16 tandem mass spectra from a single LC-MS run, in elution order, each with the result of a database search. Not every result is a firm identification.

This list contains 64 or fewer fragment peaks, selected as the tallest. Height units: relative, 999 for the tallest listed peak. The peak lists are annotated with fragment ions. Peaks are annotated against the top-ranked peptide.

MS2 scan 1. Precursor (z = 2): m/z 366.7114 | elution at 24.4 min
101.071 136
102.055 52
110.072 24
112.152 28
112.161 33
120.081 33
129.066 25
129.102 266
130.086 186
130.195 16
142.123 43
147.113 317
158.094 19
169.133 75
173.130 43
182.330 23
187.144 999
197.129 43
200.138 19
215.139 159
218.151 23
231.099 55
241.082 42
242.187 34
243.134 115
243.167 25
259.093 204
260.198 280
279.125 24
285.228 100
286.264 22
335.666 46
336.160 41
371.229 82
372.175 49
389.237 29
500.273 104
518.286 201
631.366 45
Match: no peptide assigned

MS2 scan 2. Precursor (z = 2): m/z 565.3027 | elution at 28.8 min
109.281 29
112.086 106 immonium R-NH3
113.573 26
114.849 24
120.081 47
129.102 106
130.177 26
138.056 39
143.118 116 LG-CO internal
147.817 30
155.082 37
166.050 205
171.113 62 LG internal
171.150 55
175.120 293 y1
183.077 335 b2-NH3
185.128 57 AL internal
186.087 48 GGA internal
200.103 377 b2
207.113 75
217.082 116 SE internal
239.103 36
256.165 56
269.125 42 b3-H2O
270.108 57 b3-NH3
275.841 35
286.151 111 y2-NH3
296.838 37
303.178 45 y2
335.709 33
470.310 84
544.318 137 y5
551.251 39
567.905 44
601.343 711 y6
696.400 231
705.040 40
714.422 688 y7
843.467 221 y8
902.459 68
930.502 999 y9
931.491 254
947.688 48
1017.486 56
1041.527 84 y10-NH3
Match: AQSELGGALQR
Reliability: firm, 99%

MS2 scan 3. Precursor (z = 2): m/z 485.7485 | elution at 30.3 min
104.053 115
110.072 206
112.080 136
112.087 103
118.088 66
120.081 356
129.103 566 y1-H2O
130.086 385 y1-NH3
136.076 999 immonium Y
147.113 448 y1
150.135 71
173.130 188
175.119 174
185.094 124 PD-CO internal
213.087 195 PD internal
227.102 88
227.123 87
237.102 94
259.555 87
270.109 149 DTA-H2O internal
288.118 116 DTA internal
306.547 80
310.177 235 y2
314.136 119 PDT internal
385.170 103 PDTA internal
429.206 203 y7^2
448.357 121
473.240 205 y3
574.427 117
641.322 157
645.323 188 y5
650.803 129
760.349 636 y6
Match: LPDTAYYK
Reliability: good, 95%

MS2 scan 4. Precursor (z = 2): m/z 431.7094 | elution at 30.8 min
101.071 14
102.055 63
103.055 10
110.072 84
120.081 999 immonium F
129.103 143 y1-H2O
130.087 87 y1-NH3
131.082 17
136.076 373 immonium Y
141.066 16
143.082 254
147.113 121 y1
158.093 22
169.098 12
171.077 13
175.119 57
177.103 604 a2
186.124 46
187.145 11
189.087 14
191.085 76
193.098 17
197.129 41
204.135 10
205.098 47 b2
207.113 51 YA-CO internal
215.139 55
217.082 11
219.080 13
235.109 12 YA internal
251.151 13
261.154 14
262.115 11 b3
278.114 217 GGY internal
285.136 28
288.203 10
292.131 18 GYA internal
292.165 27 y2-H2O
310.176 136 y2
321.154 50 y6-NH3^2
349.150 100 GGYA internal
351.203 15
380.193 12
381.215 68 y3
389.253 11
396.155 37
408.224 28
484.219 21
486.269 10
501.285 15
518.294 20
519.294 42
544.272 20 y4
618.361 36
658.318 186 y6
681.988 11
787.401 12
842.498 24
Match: GFGGYAYK
Reliability: firm, 99%

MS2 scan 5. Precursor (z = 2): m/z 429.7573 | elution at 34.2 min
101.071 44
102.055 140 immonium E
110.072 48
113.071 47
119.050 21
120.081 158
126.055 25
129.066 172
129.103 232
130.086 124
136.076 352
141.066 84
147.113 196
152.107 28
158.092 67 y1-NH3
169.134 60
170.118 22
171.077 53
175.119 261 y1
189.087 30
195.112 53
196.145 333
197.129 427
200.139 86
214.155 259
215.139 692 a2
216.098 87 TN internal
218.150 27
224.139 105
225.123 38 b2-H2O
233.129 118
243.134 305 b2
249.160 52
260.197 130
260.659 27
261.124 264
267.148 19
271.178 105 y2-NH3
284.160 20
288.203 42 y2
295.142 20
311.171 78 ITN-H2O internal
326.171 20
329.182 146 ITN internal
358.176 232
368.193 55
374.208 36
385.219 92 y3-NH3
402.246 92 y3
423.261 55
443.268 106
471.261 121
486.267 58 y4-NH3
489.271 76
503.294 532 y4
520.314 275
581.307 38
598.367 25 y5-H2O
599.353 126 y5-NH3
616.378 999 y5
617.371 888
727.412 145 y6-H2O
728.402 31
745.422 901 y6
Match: IEITNLR
Reliability: firm, 98%

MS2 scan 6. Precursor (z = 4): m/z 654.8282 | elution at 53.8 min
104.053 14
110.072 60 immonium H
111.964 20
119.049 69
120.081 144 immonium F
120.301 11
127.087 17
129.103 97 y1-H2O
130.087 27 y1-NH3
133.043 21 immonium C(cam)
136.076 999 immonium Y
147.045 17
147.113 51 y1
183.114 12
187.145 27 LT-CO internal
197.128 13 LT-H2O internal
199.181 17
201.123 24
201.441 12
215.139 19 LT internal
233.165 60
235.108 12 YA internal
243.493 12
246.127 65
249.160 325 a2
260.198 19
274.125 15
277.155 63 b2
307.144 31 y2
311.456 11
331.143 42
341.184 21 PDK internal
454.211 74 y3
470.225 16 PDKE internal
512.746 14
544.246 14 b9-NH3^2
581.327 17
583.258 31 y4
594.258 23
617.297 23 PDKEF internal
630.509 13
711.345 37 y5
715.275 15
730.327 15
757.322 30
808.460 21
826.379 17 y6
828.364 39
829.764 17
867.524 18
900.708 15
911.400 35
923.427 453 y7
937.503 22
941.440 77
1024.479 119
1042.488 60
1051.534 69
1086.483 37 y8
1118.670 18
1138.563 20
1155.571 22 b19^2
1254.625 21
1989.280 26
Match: YLIDNNHYALTIVYPDKEFC[+57.0215]K
Reliability: good, 90%

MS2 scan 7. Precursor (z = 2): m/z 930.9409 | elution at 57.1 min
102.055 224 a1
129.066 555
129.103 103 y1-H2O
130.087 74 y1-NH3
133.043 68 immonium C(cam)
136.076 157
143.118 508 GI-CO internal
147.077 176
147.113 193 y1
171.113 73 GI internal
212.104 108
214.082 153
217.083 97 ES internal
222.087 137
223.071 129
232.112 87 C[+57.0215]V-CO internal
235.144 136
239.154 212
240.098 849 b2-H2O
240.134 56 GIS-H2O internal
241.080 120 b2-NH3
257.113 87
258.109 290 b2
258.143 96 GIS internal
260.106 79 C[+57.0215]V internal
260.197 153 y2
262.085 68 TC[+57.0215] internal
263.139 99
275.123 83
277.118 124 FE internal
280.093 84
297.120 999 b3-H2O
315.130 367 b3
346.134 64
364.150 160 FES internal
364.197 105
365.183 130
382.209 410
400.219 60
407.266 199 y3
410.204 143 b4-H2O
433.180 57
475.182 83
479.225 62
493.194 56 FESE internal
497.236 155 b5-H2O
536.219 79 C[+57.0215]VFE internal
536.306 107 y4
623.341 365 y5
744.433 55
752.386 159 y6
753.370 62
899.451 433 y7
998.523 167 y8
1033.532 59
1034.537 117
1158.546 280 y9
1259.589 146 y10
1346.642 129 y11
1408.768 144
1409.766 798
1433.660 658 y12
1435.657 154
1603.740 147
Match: EQGISSTC[+57.0215]VFESEFLK
Reliability: firm, 99%

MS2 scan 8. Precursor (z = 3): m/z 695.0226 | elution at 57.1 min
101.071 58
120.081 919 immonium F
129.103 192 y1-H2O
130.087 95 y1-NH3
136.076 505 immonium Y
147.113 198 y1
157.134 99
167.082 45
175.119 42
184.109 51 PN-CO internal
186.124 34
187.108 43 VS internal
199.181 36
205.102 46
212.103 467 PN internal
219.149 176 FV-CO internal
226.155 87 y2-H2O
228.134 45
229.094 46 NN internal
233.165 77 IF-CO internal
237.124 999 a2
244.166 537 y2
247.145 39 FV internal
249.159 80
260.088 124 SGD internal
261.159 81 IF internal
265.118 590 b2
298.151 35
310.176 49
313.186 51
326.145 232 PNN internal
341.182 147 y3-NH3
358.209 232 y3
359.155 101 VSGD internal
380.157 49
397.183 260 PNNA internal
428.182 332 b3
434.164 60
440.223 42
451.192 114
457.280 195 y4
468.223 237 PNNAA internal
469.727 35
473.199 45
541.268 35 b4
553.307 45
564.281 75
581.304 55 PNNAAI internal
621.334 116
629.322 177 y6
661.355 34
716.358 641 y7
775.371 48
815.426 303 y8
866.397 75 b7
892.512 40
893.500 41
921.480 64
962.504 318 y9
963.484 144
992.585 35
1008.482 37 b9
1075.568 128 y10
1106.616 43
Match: TYYIPNNAAIFVSGDVNPK
Reliability: firm, 99%

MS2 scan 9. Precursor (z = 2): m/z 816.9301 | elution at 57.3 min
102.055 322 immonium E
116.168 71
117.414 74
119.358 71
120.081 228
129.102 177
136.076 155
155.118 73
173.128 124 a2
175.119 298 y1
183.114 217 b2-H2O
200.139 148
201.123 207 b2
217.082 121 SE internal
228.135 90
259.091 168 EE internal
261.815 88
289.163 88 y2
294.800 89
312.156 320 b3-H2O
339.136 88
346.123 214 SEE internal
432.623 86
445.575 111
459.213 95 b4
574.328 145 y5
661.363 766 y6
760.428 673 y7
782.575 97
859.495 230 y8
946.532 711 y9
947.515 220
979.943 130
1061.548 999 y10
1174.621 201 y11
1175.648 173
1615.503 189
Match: LSEELDSVVSSVVNR
Reliability: firm, 99%

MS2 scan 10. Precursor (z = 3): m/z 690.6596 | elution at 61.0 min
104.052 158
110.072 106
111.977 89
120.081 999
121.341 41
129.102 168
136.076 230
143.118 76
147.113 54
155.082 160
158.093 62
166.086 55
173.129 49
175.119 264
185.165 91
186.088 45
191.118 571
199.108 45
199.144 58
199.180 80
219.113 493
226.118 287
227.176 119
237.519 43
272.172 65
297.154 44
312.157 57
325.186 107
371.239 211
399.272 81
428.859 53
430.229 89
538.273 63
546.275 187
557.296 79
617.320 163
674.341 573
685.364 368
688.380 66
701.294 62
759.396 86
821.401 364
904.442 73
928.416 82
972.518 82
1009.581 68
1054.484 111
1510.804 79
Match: unidentified

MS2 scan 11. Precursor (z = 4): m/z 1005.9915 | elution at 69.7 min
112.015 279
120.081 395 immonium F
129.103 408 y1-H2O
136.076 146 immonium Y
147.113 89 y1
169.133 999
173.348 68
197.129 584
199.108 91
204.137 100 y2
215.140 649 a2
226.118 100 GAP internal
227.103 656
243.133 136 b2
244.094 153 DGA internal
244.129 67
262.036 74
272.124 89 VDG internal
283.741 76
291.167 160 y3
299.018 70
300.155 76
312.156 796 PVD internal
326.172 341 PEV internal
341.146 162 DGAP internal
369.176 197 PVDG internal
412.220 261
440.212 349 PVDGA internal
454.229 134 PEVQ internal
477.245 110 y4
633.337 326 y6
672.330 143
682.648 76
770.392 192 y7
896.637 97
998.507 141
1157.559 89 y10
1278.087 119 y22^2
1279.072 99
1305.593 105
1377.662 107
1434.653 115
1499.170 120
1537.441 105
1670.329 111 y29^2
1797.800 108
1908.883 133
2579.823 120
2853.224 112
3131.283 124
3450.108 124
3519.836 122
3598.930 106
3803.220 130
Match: ELPVDGAPEVQFAITSDDKVIEAYEFC[+57.0215]NLHGVWSGK
Reliability: good, 90%

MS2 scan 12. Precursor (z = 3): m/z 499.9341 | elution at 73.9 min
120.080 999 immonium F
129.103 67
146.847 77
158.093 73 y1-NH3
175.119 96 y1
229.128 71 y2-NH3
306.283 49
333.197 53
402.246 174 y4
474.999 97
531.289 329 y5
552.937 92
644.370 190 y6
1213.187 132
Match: VNAFFQFLEGVAR
Reliability: good, 90%

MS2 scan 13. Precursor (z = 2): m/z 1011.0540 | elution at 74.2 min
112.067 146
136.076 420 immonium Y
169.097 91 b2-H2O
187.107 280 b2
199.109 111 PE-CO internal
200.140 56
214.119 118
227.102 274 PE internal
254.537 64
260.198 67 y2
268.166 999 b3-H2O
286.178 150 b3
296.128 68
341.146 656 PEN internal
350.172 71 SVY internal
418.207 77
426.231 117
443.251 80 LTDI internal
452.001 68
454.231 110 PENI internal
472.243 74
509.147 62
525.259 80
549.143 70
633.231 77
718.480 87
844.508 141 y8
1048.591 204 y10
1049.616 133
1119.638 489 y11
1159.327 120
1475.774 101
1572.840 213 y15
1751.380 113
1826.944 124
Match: VSVYPENIAGFAALTDIIK
Reliability: good, 90%

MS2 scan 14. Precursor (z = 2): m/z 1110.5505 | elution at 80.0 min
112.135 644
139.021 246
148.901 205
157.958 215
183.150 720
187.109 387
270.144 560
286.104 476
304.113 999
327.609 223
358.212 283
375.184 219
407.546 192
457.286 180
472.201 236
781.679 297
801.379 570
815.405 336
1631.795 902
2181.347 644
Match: no reliable match

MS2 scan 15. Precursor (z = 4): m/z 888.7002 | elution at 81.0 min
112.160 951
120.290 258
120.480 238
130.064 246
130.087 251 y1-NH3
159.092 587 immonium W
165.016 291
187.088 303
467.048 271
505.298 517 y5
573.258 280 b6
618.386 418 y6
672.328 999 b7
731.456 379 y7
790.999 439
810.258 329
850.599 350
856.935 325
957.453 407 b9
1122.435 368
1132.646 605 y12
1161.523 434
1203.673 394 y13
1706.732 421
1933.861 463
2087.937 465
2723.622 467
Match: TQAGSQVWVAGC[+57.0215]DVDQYAEGIIAGGSSIILTSAVK
Reliability: tentative, 60%

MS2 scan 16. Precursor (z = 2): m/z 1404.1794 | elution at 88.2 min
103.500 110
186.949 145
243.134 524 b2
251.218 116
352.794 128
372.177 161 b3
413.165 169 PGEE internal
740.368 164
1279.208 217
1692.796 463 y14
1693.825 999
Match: LEEIPGEEAFPAYLESYIAAFYER
Reliability: tentative, 60%

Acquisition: The sample: organism: Treponema pedis; material: cell pellet. Proteins were cut into peptides with trypsin. Run on Q Exactive.